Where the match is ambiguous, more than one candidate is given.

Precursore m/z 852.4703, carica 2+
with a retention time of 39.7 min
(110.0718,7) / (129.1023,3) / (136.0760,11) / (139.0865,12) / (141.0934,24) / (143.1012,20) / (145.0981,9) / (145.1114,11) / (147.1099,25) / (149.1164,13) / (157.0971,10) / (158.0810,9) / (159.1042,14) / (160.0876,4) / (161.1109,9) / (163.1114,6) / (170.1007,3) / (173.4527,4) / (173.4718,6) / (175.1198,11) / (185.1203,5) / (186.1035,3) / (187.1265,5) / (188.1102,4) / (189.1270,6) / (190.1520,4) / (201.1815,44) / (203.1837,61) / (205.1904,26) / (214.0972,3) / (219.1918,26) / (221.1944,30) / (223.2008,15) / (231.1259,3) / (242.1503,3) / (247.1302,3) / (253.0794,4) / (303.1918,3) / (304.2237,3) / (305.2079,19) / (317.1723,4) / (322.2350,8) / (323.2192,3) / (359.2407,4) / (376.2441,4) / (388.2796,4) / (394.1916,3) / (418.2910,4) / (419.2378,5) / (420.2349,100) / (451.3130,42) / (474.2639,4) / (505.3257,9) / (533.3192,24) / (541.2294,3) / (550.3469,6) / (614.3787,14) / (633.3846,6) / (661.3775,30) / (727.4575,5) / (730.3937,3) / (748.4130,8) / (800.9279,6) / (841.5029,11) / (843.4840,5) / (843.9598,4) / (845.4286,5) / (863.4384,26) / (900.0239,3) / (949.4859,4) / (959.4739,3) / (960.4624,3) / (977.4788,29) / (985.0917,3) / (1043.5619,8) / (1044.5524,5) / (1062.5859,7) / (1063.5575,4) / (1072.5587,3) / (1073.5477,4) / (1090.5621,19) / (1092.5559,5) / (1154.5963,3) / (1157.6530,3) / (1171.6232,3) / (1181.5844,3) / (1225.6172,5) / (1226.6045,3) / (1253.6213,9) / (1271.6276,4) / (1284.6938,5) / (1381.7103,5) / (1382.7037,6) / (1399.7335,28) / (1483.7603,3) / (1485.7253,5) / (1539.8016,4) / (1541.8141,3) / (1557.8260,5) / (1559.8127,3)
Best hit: (+304.21)-DLQSDNLYK(+304.21) (confidence 50%); or (+304.21)-DLQSDNIYK(+304.21) (confidence 50%)
Mass alone cannot separate the I and L versions.
Observed mass: 1702.926 Da
Assignments (best match):
mz,ion
451.3130,y1+
614.3787,y2+
727.4575,y3+
841.5029,y4+
1043.5619,y6+
1171.6232,y7+
1284.6938,y8+
420.2349,b1+
533.3192,b2+
661.3775,b3+
748.4130,b4+
863.4384,b5+
977.4788,b6+
1090.5621,b7+
1253.6213,b8+
1154.5963,y7-NH3+
730.3937,b4-H2O+
845.4286,b5-H2O+
959.4739,b6-H2O+
960.4624,b6-NH3+
1072.5587,b7-H2O+
1073.5477,b7-NH3+
505.3257,a2+
633.3846,a3+
949.4859,a6+
843.9598,parent-NH3++
136.0760,imm Y
305.2079,cleaved tag

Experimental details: Origin (species): Sus scrofa domesticus. Conditions of this sample: run type: fraction series; strain: Duroc x Landrace x Large White crossbred; material: longissimus dorsi skeletal muscle; multiplexed diets: control (1.31% lysine), lysine deficiency (0.83% lysine), lysine rescue, pooled reference; fraction: 8. Peptides were produced with trypsin as the protease. The measurements used Orbitrap Fusion as the mass spectrometer and HCD for fragmentation.